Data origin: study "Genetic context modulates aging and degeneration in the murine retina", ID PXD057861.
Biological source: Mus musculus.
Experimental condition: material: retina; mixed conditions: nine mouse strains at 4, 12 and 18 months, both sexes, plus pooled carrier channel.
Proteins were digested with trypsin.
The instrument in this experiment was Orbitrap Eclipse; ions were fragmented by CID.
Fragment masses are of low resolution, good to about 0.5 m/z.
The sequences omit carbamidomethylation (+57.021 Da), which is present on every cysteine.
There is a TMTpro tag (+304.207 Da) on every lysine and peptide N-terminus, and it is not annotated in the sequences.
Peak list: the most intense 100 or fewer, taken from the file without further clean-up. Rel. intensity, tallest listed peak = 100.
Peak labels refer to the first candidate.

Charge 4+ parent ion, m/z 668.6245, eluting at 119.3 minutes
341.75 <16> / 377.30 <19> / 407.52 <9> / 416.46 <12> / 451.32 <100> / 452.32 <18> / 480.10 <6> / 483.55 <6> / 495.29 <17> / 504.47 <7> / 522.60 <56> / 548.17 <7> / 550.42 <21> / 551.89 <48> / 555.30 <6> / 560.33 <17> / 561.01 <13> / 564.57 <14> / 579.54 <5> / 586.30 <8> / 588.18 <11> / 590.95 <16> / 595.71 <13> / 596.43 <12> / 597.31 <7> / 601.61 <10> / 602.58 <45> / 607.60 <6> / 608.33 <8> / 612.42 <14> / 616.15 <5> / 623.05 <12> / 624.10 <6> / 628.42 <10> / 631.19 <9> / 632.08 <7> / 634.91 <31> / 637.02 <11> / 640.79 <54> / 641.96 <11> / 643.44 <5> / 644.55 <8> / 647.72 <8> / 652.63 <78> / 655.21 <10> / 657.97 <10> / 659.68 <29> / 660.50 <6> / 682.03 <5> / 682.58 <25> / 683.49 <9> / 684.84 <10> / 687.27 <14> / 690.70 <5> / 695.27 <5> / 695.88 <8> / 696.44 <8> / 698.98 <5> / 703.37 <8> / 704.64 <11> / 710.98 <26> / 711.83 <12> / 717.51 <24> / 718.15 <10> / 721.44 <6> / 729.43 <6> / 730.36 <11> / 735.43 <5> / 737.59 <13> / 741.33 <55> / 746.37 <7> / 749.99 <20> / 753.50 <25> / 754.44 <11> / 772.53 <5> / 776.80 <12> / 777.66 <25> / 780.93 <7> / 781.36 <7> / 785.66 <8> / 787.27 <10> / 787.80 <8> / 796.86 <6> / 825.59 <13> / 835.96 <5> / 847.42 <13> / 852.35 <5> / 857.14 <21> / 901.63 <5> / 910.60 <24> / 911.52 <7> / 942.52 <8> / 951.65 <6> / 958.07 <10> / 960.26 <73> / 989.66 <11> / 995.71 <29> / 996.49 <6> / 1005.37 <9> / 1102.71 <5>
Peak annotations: 451.32 is y1+; 522.60 is y2+; 682.58 is y3+; 753.50 is y4+; 741.33 is y11++; 857.14 is y13++; 659.68 is b4+; 652.63 is b10++; 910.60 is b15++; 960.26 is b16++; 995.71 is b17++; 504.47 is y2-H2O+; 452.32 is y1+ 13C; 660.50 is b4+ 13C; 683.49 is y3+ 13C; 754.44 is y4+ 13C
ID: VIAAATQCALSTSQLVACAK, 99%
Monoisotopic mass: 2670.4694 Da; Matched intensity: 37%; Bonds covered: 9 of 19; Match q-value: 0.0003; From protein: Talin-2 (Tln2, Q71LX4); Residues: 706-725; Neutral mass: 2670.469 Da; Order taken from the database: V1-A4, A5-Q7, C8-A9, S11-L15